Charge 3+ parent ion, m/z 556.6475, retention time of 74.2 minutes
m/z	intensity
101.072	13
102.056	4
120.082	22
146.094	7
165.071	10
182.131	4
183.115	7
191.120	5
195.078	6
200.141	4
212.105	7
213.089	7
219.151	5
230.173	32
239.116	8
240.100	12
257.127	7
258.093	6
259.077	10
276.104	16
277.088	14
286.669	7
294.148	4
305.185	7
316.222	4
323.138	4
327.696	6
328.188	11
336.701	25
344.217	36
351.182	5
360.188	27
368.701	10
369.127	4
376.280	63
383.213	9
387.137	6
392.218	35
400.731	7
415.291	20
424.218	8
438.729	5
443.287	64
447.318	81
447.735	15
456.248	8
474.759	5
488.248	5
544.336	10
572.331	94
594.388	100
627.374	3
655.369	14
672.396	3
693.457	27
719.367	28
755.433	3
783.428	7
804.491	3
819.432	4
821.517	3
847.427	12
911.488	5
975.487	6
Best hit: [TMT6plex]-NVEM[Oxidation]QQVFAK[TMT6plex]
Conf.: 99%
Alternatives: none in contention
Modifications: a TMT 6/10/11-plex tag on the N-terminus, oxidation on M4 and a TMT 6/10/11-plex tag on K10
Calculated monoisotopic mass: 1666.9118 Da
Precursor mass error: +5.3 ppm
Matched intensity: 69%
Backbone bonds with an ion: 9 of 9
Protein match: Rubrerythrin (Dhaf_2235, B8FSQ7)
Location: 342-351
Organism: Desulfitobacterium hafniense
Peaks accounted for: [(376.280, "y1"), (447.318, "y2"), (594.388, "y3"), (693.457, "y4"), (821.517, "y5"), (344.217, "b1"), (443.287, "b2"), (572.331, "b3"), (719.367, "b4"), (847.427, "b5"), (975.487, "b6"), (804.491, "y5-NH3"), (655.369, "b4-CH4SO"), (783.428, "b5-CH4SO"), (911.488, "b6-CH4SO"), (316.222, "a1"), (415.291, "a2"), (544.336, "a3"), (819.432, "a5"), (257.127, "int(QQ)"), (259.077, "int(EM[Oxidation]-H2O)"), (276.104, "int(M[Oxidation]Q)"), (277.088, "int(EM[Oxidation])"), (101.072, "imm(Q)"), (102.056, "imm(E)"), (120.082, "imm(F)"), (230.173, "whole tag")]

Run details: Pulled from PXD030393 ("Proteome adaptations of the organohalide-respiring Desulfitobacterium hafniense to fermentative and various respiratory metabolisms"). This one is from Desulfitobacterium hafniense DCB-2. Sample conditions: strain: DCB-2; material: cells; extract: OFF-Gel peptide fraction; fraction: 06. Proteins were proteolysed with trypsin. Instrument used: Orbitrap Fusion Lumos. Fragmentation used: HCD.